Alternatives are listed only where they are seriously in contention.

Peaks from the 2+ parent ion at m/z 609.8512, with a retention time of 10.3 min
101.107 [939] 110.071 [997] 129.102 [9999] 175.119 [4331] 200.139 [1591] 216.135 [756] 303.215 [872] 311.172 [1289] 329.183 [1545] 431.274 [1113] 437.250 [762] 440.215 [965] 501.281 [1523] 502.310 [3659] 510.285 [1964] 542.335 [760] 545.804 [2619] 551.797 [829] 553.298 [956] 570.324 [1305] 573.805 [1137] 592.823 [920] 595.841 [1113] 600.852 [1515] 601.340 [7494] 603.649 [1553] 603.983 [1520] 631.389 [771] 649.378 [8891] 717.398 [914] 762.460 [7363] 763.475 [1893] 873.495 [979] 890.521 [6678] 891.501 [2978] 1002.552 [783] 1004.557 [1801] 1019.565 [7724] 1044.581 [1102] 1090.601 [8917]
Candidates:
1. KAEQLFAQKR [99%]
Mods: none | Molecular formula: C54H91N17O15 | Theoretical neutral mass: 1217.6881 Da | Neutral mass: 1217.688 Da | Order not fixed by the main ion series: none
Annotated peaks:
1090.601 y9+
649.378 y5+
1019.565 y8+
601.340 precursor-NH3++
762.460 y6+
890.521 y7+
175.119 y1+
502.310 y4+
545.804 y9++
510.285 y8++
200.139 b2+
329.183 b3+
501.281 y8-H2O++
600.852 precursor-H2O++
570.324 b5+
311.172 b3-H2O+
431.274 y3+
1044.581 b9+
873.495 y7-NH3+
440.215 b4-NH3+
553.298 b5-NH3+
101.107 a1+
717.398 b6+
303.215 y2+
437.250 y7-NH3++

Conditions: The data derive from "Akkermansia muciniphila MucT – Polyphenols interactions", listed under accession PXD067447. The sample was sourced from Akkermansia muciniphila ATCC BAA-835. Conditions of this sample: strain: MucT (ATCC BAA-835); material: cells; medium: basal medium; treatment: vehicle control; time: 12 h. Digest: trypsin. MS2 spectra: HCD, acquired on Orbitrap Exploris 480.